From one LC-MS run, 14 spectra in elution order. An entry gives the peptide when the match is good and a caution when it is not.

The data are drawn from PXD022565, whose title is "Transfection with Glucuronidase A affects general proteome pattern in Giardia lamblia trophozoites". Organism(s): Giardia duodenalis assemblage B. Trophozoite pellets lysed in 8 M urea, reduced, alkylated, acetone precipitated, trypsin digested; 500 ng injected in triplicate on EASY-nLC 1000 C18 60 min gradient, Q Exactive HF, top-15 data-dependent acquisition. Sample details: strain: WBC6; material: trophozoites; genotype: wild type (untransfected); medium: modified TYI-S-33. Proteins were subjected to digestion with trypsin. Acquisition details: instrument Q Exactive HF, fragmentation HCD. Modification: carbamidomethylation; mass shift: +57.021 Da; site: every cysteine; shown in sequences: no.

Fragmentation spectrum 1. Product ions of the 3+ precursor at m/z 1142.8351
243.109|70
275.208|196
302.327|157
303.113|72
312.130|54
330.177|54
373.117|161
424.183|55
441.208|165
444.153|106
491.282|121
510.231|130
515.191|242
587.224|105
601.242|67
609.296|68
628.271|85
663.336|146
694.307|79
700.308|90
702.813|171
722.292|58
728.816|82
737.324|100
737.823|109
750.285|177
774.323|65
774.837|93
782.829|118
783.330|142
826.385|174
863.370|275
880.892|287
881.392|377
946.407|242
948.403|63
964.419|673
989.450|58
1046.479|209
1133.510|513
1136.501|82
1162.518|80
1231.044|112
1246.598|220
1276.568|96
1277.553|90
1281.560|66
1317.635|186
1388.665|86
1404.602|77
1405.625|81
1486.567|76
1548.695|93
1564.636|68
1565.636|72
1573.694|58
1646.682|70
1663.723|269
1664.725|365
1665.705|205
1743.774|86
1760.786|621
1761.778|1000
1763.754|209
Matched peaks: 275.208 y2 | 303.113 int. CAA | 373.117 int. PDC | 444.153 int. PDCA | 491.282 y4 | 515.191 int. PDCAA | 587.224 b5 | 628.271 int. PDCAAI | 663.336 y6 | 694.307 b12-H2O^2 | 722.292 a6 | 750.285 b6 | 774.323 b13-H2O^2 | 783.330 b13^2 | 826.385 y7 | 863.370 b7 | 880.892 y16^2 | 881.392 b15^2 | 946.407 b8-H2O | 964.419 b8 | 989.450 y8 | 1046.479 y9 | 1133.510 y10 | 1136.501 precursor-NH3^3 | 1162.518 b10 | 1231.044 y22^2 | 1246.598 y11 | 1277.553 b11 | 1281.560 y23^2 | 1317.635 y12 | 1388.665 y13 | 1405.625 b12 | 1548.695 y14 | 1565.636 b13 | 1573.694 y28-NH3^2 | 1646.682 b14-H2O | 1663.723 y15 | 1664.725 b14 | 1743.774 b15-H2O | 1760.786 y16 | 1761.778 b15
Proposed sequence: CTSTHYLTPTN(+0.98)QCVPDCAAISGYYGDTDKK picked at isotope +2
Confidence in the match: 0.65
Other candidates: CTSTHYLTPTNQCVPDCAAISGYYGDTDKK picked at isotope +3 (confidence 0.10); CTSTHYLTPTNQ(+0.98)CVPDCAAISGYYGDTDKK picked at isotope +2 (confidence 0.10)

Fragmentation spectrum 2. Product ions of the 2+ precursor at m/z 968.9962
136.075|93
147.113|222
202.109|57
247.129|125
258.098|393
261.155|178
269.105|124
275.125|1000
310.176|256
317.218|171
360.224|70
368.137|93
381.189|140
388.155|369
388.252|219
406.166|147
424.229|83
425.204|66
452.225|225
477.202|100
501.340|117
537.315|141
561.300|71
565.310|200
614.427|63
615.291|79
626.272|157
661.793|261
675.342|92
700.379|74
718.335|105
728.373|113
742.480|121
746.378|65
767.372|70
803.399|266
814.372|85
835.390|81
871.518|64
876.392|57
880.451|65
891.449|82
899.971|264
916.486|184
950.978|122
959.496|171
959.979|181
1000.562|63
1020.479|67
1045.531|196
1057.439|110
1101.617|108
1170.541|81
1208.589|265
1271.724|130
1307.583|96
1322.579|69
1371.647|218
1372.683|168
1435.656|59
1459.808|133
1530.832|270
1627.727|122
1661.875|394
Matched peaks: 147.113 y1 | 247.129 a2 | 269.105 int. HM | 275.125 b2 | 317.218 y3 | 388.155 b3-H2O | 388.252 y4 | 406.166 b3 | 477.202 b4 | 501.340 y5 | 614.427 y6 | 626.272 b12^2 | 661.793 b13^2 | 718.335 b14^2 | 742.480 y8 | 835.390 b8 | 871.518 y9 | 891.449 y18-NH3^2 | 899.971 y18^2 | 959.496 precursor-H2O^2 | 959.979 precursor-NH3^2 | 1000.562 y10 | 1101.617 y11 | 1271.724 y13 | 1322.579 b13 | 1435.656 b14 | 1459.808 y15 | 1530.832 y16 | 1661.875 y17
Proposed sequence: HHMASTGLTEEGALLAGIK picked at isotope +1
Confidence in the match: 0.90

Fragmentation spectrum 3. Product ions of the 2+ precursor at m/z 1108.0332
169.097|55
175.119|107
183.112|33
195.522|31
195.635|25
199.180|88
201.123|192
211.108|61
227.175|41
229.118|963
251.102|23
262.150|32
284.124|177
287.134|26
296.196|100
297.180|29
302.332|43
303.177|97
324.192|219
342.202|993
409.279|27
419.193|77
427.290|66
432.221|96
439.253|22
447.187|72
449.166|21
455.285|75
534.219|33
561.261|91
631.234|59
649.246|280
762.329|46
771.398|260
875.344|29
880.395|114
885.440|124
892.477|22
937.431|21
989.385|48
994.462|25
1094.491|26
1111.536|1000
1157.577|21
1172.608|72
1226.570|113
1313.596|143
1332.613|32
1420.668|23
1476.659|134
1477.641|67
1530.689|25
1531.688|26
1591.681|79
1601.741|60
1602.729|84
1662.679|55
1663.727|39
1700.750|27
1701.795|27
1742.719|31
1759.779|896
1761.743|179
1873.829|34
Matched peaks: 169.097 int. PA | 175.119 y1 | 199.180 int. II-CO | 201.123 a2 | 211.108 b2-H2O | 227.175 int. II | 229.118 b2 | 251.102 int. YS | 284.124 int. PAD | 303.177 y2 | 324.192 b3-H2O | 342.202 b3 | 427.290 a4 | 432.221 y3 | 447.187 int. PADY | 455.285 b4 | 534.219 int. PADYS | 561.261 y4 | 649.246 int. PADYSD | 771.398 y6 | 880.395 y15^2 | 885.440 y7 | 1111.536 y9 | 1226.570 y10 | 1313.596 y11 | 1476.659 y12 | 1591.681 y13 | 1759.779 y15
Proposed sequence: EVIIPADYSDPENPIEEQR picked at isotope +1
Confidence in the match: 0.99

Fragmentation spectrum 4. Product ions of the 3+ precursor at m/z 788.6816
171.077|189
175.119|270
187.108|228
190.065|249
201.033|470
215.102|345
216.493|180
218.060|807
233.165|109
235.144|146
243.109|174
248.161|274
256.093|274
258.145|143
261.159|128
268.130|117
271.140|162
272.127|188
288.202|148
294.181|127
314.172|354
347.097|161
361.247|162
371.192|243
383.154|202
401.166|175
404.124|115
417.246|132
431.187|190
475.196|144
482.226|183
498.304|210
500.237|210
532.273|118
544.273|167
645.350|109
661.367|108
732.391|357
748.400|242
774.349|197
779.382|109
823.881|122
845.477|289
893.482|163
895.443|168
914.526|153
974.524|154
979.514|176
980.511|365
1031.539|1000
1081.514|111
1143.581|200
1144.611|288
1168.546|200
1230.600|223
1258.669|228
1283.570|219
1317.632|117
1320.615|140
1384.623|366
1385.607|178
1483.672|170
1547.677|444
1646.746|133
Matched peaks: 190.065 a2 | 218.060 b2 | 248.161 y2 | 314.172 int. VDV | 361.247 y3 | 371.192 int. GVDV | 401.166 int. EGVD | 404.124 b4 | 498.304 y4 | 661.367 y5 | 748.400 y6 | 774.349 y12^2 | 823.881 y13^2 | 895.443 y7 | 1081.514 y8 | 1168.546 y9 | 1283.570 y10 | 1320.615 y11-CH4SO | 1384.623 y11 | 1547.677 y12 | 1646.746 y13
Proposed sequence: GCEGVDVVYTDSWM(+15.99)SYHITK picked at isotope +1
Confidence in the match: 0.99

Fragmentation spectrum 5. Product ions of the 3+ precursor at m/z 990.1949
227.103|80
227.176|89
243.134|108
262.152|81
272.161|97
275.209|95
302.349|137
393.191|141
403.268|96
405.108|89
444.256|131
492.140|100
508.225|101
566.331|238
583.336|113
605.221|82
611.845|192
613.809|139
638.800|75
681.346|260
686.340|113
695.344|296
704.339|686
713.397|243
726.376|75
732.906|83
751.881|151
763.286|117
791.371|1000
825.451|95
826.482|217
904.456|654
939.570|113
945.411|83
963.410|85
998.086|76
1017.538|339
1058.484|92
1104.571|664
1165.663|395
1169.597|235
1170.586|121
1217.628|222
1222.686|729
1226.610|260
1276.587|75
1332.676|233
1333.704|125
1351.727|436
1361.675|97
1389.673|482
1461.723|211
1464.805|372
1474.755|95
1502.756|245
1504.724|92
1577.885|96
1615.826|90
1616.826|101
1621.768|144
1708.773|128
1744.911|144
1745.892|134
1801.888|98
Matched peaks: 227.103 int. PE | 227.176 int. IL | 243.134 int. LE | 262.152 b5-H2O^2 | 275.209 y2 | 403.268 y3 | 444.256 b4 | 566.331 y4 | 583.336 y9^2 | 611.845 y10^2 | 613.809 b13^2 | 686.340 b14-H2O^2 | 695.344 b14^2 | 713.397 y5 | 726.376 b7 | 732.906 y12^2 | 751.881 b15^2 | 825.451 b8 | 826.482 y6 | 939.570 y7 | 1165.663 y9 | 1169.597 b12 | 1222.686 y10 | 1226.610 b13 | 1333.704 y11-H2O | 1351.727 y11 | 1361.675 a14 | 1389.673 b14 | 1464.805 y12 | 1474.755 a15 | 1502.756 b15 | 1577.885 y13 | 1615.826 b16 | 1616.826 b16 13C | 1744.911 b17 | 1801.888 b18
Proposed sequence: ISSRPGQVGTADGYILEGPELLFYQKK picked at isotope +2
Confidence in the match: 0.99

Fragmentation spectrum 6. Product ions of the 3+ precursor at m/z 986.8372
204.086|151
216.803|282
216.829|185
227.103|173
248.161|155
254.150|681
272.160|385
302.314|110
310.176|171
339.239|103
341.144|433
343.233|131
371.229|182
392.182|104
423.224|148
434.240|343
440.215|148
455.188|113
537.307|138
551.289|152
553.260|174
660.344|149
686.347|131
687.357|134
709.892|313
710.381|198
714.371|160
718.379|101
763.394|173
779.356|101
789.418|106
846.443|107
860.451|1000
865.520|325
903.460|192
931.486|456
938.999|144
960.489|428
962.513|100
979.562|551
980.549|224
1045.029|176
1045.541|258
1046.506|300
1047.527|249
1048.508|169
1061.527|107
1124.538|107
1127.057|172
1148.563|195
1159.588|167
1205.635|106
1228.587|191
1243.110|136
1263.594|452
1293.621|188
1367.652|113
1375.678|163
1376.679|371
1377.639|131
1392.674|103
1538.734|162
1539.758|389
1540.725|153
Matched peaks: 248.161 y2 | 339.239 int. PIK | 341.144 int. NPE | 371.229 int. IKE | 392.182 int. YID | 434.240 y3 | 440.215 int. PENV | 455.188 int. NPEN | 660.344 b12^2 | 709.892 b13^2 | 718.379 y6 | 789.418 y7 | 846.443 y8 | 865.520 b8 | 903.460 y9 | 960.489 y10 | 962.513 b9-NH3 | 979.562 b9 | 1047.527 b20-H2O^2 | 1061.527 y11 | 1148.563 y12 | 1205.635 b11 | 1263.594 y13 | 1376.679 y14 | 1539.758 y15
Proposed sequence: NGPIKELINPENVYIDSTGGGAGNIWTK picked at isotope +1
Confidence in the match: 0.90

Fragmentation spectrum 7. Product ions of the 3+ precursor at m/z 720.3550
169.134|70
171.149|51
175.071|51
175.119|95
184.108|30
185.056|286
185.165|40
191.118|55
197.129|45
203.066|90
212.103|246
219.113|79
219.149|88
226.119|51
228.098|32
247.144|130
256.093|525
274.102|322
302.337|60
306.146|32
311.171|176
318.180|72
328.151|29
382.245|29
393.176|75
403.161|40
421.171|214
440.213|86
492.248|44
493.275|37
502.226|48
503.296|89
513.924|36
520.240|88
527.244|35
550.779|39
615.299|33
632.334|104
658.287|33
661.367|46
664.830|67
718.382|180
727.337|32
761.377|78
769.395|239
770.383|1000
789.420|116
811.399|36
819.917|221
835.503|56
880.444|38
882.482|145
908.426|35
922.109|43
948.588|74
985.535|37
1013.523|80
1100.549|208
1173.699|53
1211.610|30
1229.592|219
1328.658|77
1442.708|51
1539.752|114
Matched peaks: 169.134 int. VP-CO | 175.071 a2 | 175.119 y1 | 184.108 int. PN-CO | 185.056 b2-H2O | 191.118 int. AF-CO | 197.129 int. VP | 203.066 b2 | 212.103 int. PN | 219.113 int. AF | 219.149 int. FV-CO | 247.144 int. FV | 256.093 b3-H2O | 274.102 b3 | 306.146 int. SAF | 311.171 int. VPN | 318.180 int. AFV | 393.176 a4 | 403.161 b4-H2O | 421.171 b4 | 440.213 int. PNVE | 492.248 a5 | 502.226 b5-H2O | 503.296 y4 | 520.240 b5 | 527.244 int. PNVES | 550.779 y9^2 | 615.299 y10^2 | 632.334 y5 | 658.287 int. PNVESM | 664.830 y11^2 | 761.377 y13-H2O^2 | 769.395 y6 | 770.383 y13^2 | 811.399 y14-NH3^2 | 819.917 y14^2 | 882.482 y7 | 1013.523 y8 | 1100.549 y9 | 1229.592 y10 | 1328.658 y11 | 1442.708 y12 | 1539.752 y13
Proposed sequence: DSAFVVPNVESMLHETNLR picked at isotope +1
Confidence in the match: 0.99

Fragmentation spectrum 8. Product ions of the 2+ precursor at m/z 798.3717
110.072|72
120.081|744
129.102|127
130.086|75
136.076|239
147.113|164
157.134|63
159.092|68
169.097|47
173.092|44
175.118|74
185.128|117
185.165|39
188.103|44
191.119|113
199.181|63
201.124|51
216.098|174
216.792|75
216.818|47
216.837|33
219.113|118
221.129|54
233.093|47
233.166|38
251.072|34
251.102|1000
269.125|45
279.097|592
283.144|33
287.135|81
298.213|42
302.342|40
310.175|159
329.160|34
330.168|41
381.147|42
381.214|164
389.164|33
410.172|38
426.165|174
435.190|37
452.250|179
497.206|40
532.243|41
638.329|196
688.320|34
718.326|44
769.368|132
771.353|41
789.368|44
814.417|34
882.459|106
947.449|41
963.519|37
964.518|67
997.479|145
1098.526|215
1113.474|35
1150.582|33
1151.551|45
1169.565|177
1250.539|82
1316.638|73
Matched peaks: 120.081 imm(F) | 129.102 y1-H2O | 130.086 y1-NH3 | 136.076 imm(Y) | 147.113 y1 | 159.092 imm(W) | 173.092 int. AT | 191.119 int. FA-CO | 219.113 int. FA | 251.102 a2 | 279.097 b2 | 310.175 y2 | 329.160 int. WAA | 330.168 int. TDL | 381.214 y3 | 389.164 int. MWA | 426.165 b3 | 435.190 int. FATD | 452.250 y4 | 497.206 b4 | 638.329 y5 | 769.368 y6 | 882.459 y7 | 997.479 y8 | 1098.526 y9 | 1151.551 y10-H2O | 1169.565 y10 | 1316.638 y11
Proposed sequence: DYFATDLMWAAYK picked at isotope +1
Confidence in the match: 0.99

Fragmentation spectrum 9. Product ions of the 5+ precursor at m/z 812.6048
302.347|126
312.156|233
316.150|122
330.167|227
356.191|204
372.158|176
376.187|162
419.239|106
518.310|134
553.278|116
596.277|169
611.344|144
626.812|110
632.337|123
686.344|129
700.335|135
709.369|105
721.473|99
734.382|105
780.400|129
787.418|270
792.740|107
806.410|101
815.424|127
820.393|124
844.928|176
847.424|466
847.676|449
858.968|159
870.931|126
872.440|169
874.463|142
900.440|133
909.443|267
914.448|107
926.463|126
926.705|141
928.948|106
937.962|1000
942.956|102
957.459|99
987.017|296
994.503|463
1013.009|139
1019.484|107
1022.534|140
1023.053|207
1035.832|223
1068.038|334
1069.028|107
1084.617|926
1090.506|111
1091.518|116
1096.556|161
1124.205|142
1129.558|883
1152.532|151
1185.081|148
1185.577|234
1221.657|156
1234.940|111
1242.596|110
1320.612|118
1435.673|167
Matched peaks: 312.156 int. LSE-H2O | 316.150 int. SEV | 330.167 int. LSE | 419.239 int. PAIH | 518.310 int. PAIHV | 611.344 y10^2 | 787.418 y14^2 | 844.928 y15^2 | 874.463 y7 | 900.440 y16-H2O^2 | 909.443 y16^2 | 928.948 y17-H2O^2 | 937.962 y17^2 | 994.503 y18^2 | 1035.832 y27^3 | 1068.038 y19^2 | 1084.617 y9 | 1129.558 y30^3 | 1185.081 y21^2 | 1185.577 b22^2 | 1221.657 y10 | 1242.596 y22^2
Proposed sequence: N(+0.98)GALSEVPAIHVFTHDSFFLGEDGGTHHPIETVAWIR picked at isotope +1
Confidence in the match: 0.50
Other candidates: NGALSEVPAIHVFTHDSFFLGEDGGTHHPIETVAWIR picked at isotope +2 (confidence 0.40)

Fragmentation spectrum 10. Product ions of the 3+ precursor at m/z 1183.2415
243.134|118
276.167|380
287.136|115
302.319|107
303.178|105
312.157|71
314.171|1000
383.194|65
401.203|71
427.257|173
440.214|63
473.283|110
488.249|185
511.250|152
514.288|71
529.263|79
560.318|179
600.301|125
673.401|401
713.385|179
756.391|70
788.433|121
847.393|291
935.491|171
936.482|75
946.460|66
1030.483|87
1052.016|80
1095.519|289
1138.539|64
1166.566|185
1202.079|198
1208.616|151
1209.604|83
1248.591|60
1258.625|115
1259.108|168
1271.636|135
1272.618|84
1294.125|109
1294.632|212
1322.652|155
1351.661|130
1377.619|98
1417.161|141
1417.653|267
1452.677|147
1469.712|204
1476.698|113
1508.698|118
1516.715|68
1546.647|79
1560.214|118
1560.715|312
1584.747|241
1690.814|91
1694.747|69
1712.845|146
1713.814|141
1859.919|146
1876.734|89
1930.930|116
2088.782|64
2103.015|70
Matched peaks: 243.134 int. IE | 287.136 int. SQA | 303.178 y2 | 314.171 b3 | 427.257 b4 | 473.283 y4 | 514.288 b5 | 560.318 y5 | 673.401 y6 | 713.385 b7 | 788.433 y7 | 935.491 y8 | 1030.483 b10 | 1052.016 y18^2 | 1095.519 y9 | 1166.566 y21^2 | 1202.079 y22^2 | 1208.616 y10 | 1258.625 y23^2 | 1271.636 b13 | 1294.125 y24^2 | 1294.632 y24^2 13C | 1322.652 y11 | 1351.661 y25^2 | 1417.161 y26^2 | 1417.653 y26^2 13C | 1452.677 y27^2 | 1469.712 y12 | 1516.715 y28^2 | 1560.214 y29^2 | 1560.715 y29^2 13C | 1584.747 y13 | 1712.845 y14 | 1859.919 y15 | 1930.930 y16 | 2103.015 y18
Proposed sequence: AIEISQAMDALAGGDTAAFKDFNLCFDLSGIQR picked at isotope +2
Confidence in the match: 0.99

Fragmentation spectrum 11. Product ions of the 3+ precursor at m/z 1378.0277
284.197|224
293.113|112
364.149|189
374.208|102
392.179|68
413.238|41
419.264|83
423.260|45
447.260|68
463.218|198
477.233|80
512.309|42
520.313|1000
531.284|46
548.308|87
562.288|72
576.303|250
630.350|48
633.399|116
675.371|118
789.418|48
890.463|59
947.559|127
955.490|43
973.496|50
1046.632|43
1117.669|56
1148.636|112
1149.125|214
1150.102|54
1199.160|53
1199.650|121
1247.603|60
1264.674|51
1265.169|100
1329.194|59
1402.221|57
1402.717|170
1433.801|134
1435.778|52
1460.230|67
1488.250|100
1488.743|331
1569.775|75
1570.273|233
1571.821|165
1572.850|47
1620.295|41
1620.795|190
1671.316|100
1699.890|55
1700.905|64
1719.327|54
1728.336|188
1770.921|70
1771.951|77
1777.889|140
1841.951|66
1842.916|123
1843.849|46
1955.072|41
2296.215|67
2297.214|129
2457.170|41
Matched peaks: 284.197 b3 | 293.113 int. YE | 364.149 int. AYE | 374.208 int. LPY | 392.179 int. YEV | 419.264 a4 | 423.260 y3 | 447.260 b4 | 463.218 int. VAYE | 520.313 y4 | 548.308 a5 | 576.303 b5 | 633.399 y5 | 675.371 b6 | 789.418 b7 | 890.463 b8 | 947.559 y8 | 973.496 b9-H2O | 1046.632 y9 | 1117.669 y10 | 1148.636 y22^2 | 1199.160 y23^2 | 1264.674 y24^2 | 1265.169 y24^2 13C | 1329.194 y25^2 | 1402.717 y26^2 | 1433.801 y14 | 1460.230 y27^2 | 1488.743 y28^2 | 1570.273 y29^2 | 1620.795 y30^2 | 1671.316 y31^2 | 1699.890 y16 | 1700.905 y16 13C | 1719.327 y32-H2O^2 | 1728.336 y32^2 | 1770.921 y17 | 1777.889 y33^2 | 1841.951 y18 | 1955.072 y19 | 2296.215 y22 | 2297.214 y22 13C
Proposed sequence: LVAYEVNTTYGDFQ(+0.98)MTPLMLAAEHGSTAAVSNLLPYLK picked at isotope +2
Confidence in the match: 0.90

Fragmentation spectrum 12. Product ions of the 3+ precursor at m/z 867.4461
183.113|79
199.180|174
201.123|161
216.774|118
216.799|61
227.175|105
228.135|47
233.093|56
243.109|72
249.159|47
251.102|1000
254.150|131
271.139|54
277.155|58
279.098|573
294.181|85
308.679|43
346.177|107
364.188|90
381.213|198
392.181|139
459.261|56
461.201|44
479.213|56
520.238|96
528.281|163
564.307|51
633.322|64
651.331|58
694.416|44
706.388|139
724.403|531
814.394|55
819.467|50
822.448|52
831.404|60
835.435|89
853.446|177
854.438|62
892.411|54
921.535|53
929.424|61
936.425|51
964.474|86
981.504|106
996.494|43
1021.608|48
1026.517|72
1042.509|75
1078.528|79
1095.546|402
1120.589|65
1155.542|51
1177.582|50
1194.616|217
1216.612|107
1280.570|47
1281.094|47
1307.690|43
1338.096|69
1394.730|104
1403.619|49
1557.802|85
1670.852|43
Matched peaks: 183.113 int. LS-H2O | 199.180 int. LL-CO | 201.123 int. LS | 227.175 int. LL | 243.109 int. NQ | 251.102 a2 | 277.155 y2-NH3 | 279.098 b2 | 294.181 y2 | 364.188 a3 | 381.213 y3 | 392.181 b3 | 461.201 b4-H2O | 479.213 b4 | 528.281 y4 | 706.388 y6-H2O | 724.403 y6 | 835.435 y7-H2O | 853.446 y7 | 929.424 b8 | 964.474 y8-NH3 | 981.504 y8 | 1042.509 b9 | 1078.528 y9-NH3 | 1095.546 y9 | 1177.582 y10-NH3 | 1194.616 y10 | 1307.690 y11 | 1394.730 y12 | 1557.802 y13
Proposed sequence: DYLSSSYLLYSLVNQEPVFSFK picked at isotope +1
Confidence in the match: 0.90

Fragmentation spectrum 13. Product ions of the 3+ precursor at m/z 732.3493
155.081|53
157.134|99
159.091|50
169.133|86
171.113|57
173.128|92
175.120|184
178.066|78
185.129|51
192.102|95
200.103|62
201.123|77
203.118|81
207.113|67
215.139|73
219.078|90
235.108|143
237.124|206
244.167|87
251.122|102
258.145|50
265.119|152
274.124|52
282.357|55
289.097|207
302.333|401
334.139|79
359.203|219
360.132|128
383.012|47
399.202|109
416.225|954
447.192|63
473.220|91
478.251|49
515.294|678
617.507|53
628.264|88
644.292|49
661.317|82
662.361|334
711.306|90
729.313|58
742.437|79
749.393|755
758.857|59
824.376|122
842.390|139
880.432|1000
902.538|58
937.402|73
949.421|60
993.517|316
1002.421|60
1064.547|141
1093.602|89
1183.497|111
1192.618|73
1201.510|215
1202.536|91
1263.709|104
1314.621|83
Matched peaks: 155.081 int. GP | 157.134 int. AI-CO | 175.120 y1 | 185.129 int. AI | 200.103 y4-NH3^2 | 207.113 int. SF-CO | 215.139 int. TL | 219.078 int. MS | 235.108 int. SF | 237.124 a2 | 258.145 y5^2 | 265.119 b2 | 274.124 int. LC | 289.097 int. CQ | 334.139 b3-H2O | 359.203 y3 | 360.132 int. CQA | 399.202 y4-NH3 | 416.225 y4 | 473.220 int. LCQA | 515.294 y5 | 628.264 b5 | 662.361 y6 | 711.306 b6-H2O | 729.313 b6 | 749.393 y7 | 824.376 b7-H2O | 842.390 b7 | 880.432 y8 | 993.517 y9 | 1002.421 b8 | 1064.547 y10 | 1183.497 b10-H2O | 1192.618 y11 | 1201.510 b10 | 1314.621 b11
Proposed sequence: YTSFETLCQAIMSFVGPSR picked at isotope +1
Confidence in the match: 0.99

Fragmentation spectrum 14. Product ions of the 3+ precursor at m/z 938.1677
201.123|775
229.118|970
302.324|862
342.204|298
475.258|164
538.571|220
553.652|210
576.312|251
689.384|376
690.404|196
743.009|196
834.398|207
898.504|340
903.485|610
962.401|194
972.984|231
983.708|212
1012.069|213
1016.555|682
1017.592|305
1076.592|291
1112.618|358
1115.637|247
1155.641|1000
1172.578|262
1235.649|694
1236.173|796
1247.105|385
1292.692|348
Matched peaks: 201.123 a2 | 229.118 b2 | 342.204 b3 | 475.258 y4 | 576.312 y5 | 689.384 y6 | 903.485 y8 | 1012.069 y18^2 | 1016.555 y9 | 1076.592 y19^2 | 1115.637 y10 | 1155.641 y21^2 | 1172.578 b10 | 1235.649 y22^2
Proposed sequence: DLLCSAENIRPVLSQVLDVITQATR picked at isotope +1
Confidence in the match: 0.85
Other candidates: anything else (confidence 0.15)